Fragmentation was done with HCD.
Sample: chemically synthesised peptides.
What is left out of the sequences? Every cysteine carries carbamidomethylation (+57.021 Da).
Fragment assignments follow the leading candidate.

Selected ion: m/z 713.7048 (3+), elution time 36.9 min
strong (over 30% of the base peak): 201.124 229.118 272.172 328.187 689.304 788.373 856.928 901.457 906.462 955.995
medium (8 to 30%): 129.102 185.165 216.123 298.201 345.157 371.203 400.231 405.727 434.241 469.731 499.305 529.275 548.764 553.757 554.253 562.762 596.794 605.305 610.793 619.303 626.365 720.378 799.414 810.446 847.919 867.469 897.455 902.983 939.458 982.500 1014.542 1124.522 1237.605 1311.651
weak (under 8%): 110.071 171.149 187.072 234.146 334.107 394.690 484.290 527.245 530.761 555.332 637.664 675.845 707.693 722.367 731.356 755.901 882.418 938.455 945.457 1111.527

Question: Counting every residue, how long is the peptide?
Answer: Residues: 21.

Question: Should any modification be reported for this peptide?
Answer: No, none.

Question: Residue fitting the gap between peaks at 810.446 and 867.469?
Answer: Observed 57.023, residue mass 57.021, matched to glycine (G).

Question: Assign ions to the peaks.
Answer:
234.146 → y2 +SK
371.203 → y3 +H
484.290 → y4 +L
555.332 → y5 +A
626.365 → y6 +A
810.446 → y8 +PS
405.727 → y8++
867.469 → y9 +G
434.241 → y9++
982.500 → y10 +D
1111.527 → y11 +E
1311.651 → y13 +SL
720.378 → y14++ +K
755.901 → y15++ +A
799.414 → y16++ +S
856.928 → y17++ +D
906.462 → y18++ +V
955.995 → y19++ +V
637.664 → y19+++
229.118 → b2 +DL
328.187 → b3 +V
129.102 → y1-H2O
847.919 → y17-H2O++
201.124 → a2
707.693 → precursor-H2O+++
110.071 → Imm-H

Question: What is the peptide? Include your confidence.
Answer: DLVVDSAKSLEDGPSAALHSK 0.99